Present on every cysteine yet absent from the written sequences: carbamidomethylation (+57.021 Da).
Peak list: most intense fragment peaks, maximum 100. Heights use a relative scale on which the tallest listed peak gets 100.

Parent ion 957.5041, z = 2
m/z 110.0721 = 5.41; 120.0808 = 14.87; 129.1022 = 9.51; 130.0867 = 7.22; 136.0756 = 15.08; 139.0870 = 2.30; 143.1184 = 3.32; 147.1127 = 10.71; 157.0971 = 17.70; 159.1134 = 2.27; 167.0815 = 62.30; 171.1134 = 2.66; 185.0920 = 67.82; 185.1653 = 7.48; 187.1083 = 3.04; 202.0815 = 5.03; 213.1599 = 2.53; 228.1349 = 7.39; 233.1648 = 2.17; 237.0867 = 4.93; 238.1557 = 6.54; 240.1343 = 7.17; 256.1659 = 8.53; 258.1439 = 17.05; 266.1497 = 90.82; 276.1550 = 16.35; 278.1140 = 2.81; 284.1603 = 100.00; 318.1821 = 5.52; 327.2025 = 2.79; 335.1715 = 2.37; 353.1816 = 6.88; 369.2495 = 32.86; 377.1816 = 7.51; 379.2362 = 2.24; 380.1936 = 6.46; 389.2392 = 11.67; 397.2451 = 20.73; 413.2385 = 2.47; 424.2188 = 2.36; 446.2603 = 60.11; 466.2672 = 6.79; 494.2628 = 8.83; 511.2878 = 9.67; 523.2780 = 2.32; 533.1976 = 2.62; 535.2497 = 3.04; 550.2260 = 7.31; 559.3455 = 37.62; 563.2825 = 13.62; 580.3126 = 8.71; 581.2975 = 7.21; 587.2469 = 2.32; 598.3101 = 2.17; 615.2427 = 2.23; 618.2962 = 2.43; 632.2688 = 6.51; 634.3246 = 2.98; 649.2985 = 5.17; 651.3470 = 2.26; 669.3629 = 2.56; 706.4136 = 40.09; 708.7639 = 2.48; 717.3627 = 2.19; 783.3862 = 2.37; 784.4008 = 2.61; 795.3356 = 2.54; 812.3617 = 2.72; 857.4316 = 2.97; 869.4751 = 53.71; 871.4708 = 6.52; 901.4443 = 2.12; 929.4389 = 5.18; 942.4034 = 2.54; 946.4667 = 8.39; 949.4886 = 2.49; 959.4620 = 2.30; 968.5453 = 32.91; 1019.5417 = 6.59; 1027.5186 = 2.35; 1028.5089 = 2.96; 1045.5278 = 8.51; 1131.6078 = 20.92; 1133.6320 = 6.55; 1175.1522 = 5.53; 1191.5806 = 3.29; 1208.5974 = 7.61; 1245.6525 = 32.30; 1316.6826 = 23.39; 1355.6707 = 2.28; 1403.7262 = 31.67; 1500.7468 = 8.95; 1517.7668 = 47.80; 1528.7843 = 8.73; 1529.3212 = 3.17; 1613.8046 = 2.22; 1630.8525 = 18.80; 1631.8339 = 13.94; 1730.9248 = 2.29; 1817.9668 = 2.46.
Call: PSVINSANYVYFLGLEK
Chance of being right: 99%
Modifications: none
Theoretical neutral mass: 1912.9935 Da
Share of listed intensity explained: 85%
Backbone bonds with an ion: 15 of 16
Neutral mass: 1912.994 Da
Order not shown by the fragments: P1-S2
Identified fragments:
120.0808	F immonium
129.1022	y1-H2O
130.0867	y1-NH3
136.0756	Y immonium
143.1184	int LG-CO
147.1127	y1
157.0971	a2
159.1134	int SV-CO
167.0815	b2-H2O
171.1134	int LG
185.0920	b2
185.1653	int VI-CO
187.1083	int SV
202.0815	int NS
213.1599	int VI
228.1349	int IN
256.1659	a3
258.1439	y2-H2O
266.1497	b3-H2O
276.1550	y2
278.1140	int NY
284.1603	b3
318.1821	int FLG
327.2025	int VIN
369.2495	a4
377.1816	int NYV
379.2362	b4-H2O
389.2392	y3
397.2451	b4
413.2385	int LGLE
446.2603	y4
494.2628	b5-NH3
511.2878	b5
559.3455	y5
580.3126	b6-H2O
581.2975	b6-NH3
651.3470	b7-H2O
669.3629	b7
706.4136	y6
869.4751	y7
929.4389	b9-NH3
946.4667	b9
968.5453	y8
1027.5186	b10-H2O
1028.5089	b10-NH3
1045.5278	b10
1131.6078	y9
1191.5806	b11-NH3
1208.5974	b11
1245.6525	y10
1316.6826	y11
1355.6707	b12
1403.7262	y12
1500.7468	y13-NH3
1517.7668	y13
1613.8046	y14-NH3
1630.8525	y14

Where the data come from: Biological source: Homo sapiens. Fragmentation mode: HCD.